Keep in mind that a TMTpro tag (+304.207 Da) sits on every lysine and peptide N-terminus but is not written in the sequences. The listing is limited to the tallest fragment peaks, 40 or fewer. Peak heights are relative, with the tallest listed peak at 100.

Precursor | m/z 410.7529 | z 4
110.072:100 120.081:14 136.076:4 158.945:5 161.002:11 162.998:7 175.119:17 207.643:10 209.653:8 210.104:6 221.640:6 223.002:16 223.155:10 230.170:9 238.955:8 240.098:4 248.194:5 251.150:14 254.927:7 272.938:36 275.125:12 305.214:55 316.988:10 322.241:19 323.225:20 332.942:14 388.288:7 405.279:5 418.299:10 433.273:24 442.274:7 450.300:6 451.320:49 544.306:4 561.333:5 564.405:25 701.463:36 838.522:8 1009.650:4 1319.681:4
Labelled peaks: {"Imm-H": 110.072, "cleaved tag": 305.214, "y1": 451.320, "y3": 701.463, "y2": 564.405, "b1": 433.273, "internal IH": 251.150, "internal HH": 275.125, "internal IH-28": 223.155, "y4": 838.522, "b2": 561.333, "a1": 405.279, "b2-17": 544.306}
Best match: QQQIHHIK - 99%
Mods: only the fixed ones
Monoisotopic mass: 1638.9815 Da
Error: +0.6 ppm
Bond coverage: 6 of 7
From protein: Vam6/Vps39-like protein (VPS39, Q96JC1)

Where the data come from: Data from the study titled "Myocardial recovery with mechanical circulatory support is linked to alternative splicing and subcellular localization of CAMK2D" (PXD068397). Sample from Homo sapiens. Proteins were proteolysed with trypsin. Instrument | Q Exactive HF-X. Fragments with a clear isotope pattern were recalculated as singly charged ions.